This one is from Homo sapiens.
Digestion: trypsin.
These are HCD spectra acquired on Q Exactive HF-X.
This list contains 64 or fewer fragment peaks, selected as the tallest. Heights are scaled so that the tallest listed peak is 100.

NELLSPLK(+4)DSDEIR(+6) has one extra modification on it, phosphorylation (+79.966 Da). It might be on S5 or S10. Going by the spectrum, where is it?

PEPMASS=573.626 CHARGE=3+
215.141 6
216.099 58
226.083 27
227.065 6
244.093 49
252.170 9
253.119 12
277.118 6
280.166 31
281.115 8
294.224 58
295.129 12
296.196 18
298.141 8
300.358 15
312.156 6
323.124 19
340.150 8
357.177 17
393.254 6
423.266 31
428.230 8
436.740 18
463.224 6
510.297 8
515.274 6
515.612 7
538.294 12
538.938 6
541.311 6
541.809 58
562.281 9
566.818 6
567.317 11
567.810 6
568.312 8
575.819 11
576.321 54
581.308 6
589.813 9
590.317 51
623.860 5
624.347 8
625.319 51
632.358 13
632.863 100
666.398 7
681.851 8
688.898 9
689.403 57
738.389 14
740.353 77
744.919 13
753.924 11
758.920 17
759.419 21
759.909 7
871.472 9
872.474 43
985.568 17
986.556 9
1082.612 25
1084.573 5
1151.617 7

Ion(s) y9++ at 541.809, y6 at 740.353 and y7 at 872.474: match for S5, no match for S10. The modification is located at S5, i.e. NELLS(ph)PLK(+4)DSDEIR(+6).

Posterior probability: 99%
Peak identities: 632.863 is y11-H3PO4++ | 740.353 is y6 | 294.224 is y2 | 216.099 is a2 | 541.809 is y9++ | 689.403 is y12-H3PO4++ | 576.321 is y10-H3PO4++ | 244.093 is b2 | 872.474 is y7 | 423.266 is y3 | 226.083 is b2-H2O | 1082.612 is y9 | 436.740 is y7++ | 357.177 is b3 | 738.389 is y12++ | 538.294 is y4 | 753.924 is y13-H3PO4++ | 681.851 is y11++ | 340.150 is b3-NH3 | 428.230 is y7-NH3++ | 227.065 is b2-NH3